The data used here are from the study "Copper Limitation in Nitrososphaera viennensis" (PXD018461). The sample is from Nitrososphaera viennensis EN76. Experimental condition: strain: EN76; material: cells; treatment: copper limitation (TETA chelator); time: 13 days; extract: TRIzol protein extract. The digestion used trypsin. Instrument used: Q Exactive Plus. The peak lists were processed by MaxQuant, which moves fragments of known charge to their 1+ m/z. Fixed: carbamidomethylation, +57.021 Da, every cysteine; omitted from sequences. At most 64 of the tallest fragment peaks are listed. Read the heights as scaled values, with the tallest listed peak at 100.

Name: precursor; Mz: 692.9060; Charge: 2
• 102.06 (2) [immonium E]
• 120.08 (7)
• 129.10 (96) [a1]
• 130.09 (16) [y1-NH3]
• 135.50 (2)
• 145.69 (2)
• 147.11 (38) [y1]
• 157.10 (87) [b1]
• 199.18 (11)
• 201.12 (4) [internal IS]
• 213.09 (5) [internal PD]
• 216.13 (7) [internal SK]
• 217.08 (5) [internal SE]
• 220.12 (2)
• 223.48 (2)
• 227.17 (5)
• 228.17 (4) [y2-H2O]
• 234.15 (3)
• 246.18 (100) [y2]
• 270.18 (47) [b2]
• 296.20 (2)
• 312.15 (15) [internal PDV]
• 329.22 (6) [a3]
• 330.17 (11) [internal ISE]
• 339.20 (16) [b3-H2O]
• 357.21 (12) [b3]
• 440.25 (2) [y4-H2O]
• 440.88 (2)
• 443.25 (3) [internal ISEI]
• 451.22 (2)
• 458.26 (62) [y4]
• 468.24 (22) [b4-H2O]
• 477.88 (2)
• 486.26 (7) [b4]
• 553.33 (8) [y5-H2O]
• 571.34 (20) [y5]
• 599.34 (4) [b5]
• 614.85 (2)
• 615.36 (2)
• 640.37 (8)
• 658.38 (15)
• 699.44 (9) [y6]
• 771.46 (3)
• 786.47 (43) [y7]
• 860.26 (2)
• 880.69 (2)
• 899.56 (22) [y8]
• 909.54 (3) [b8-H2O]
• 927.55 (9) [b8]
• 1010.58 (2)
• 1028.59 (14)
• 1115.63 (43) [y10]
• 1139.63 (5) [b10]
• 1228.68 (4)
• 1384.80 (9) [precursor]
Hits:
1. (+43.01)-IISEISKLPDVK, 0.90
Bond coverage: 10 of 11 | Taxon: Nitrososphaera viennensis | Measured neutral mass: 1383.797 Da | Order not fixed by the main ion series: P9-D10